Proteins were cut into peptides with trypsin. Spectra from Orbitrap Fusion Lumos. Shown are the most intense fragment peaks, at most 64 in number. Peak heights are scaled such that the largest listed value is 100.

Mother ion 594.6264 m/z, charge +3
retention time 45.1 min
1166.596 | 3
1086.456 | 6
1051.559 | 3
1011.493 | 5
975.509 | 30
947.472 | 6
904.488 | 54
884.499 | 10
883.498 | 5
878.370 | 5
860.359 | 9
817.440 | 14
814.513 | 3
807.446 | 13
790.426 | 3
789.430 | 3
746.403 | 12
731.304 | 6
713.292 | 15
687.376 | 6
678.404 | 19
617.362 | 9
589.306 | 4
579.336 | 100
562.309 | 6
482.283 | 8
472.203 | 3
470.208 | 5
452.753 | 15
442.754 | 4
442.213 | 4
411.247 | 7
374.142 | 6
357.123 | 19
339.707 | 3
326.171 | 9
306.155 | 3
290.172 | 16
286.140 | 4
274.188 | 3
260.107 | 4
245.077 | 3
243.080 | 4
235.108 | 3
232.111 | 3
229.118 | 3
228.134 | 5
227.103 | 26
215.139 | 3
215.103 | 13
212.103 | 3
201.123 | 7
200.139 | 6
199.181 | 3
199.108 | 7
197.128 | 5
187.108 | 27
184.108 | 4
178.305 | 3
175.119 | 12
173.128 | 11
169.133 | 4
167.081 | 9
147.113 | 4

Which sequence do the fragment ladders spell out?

For the precursor at m/z 594.6264 in charge state 3+, the neutral mass is 1780.857 Da.

For the y series, read from the C-terminus and start from water plus a proton (19.018):
y1 175.119: +156.101 = R
y2 274.188: +99.069 = V
y3 411.247: +137.059 = H
y4 482.283: +71.036 = A
y5 579.336: +97.053 = P
y6 678.404: +99.068 = V
y7 807.446: +129.042 = E
y9 1051.559: +244.113 = perhaps F + P, or L/I + M (order unknown)
y10 1166.596: +115.037 = D
Difference between MH+ and the last y ion: 615.27 = an open gap

The b ladder begins at 1.007 (a proton) and is read from the N-terminus:
b2 260.107: +259.100 = perhaps C(+57.02) + V, or M + Q (order unknown)
b(n) 731.304: +471.197 = an open gap
b(n) 878.370: +147.066 = F

Joining the ladders at b 260.107 and y 1166.596: 356.17 = an open gap
Joining the ladders at b 878.370 and y 807.446: 97.06 = P

Putting the steps together: (259.100 Da)(356.17 Da)DFPEVPAHVR. This is not a full sequence.

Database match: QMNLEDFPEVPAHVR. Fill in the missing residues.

259.100 Da is QM, whose residues add up to 259.099.
356.17 Da is NLE, whose residues add up to 356.170.
Its calculated mass is 1780.857 Da, and the precursor gives 1780.857.

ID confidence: almost certain, 99%
Peaks accounted for: 169.133 is internal-VP-CO, 175.119 is y1, 197.128 is internal-VP, 199.108 is internal-PE-CO, 200.139 is internal-NL-CO, 201.123 is internal-EV-CO, 227.103 is internal-PE, 228.134 is internal-NL, 229.118 is internal-EV, 232.111 is a2, 243.080 is b2-NH3, 245.077 is internal-ED, 260.107 is b2, 274.188 is y2, 290.172 is y5++, 306.155 is internal-PAH, 326.171 is internal-PEV, 339.707 is y6++, 357.123 is b3-NH3, 411.247 is y3, 452.753 is y8++, 470.208 is b4-NH3, 472.203 is internal-NLED, 482.283 is y4, 562.309 is y5-NH3, 579.336 is y5, 678.404 is y6, 713.292 is b6-H2O, 731.304 is b6, 789.430 is y7-H2O, 790.426 is y7-NH3, 807.446 is y7, 860.359 is b7-H2O, 878.370 is b7, 1051.559 is y9, 1086.456 is b9-H2O, 1166.596 is y10
Further peaks fit a co-eluting peptide: DVASAESLLER (2+), giving 215.103 is b2, 286.140 is b3, 617.362 is y5, 746.403 is y6, 817.440 is y7, 975.509 is y9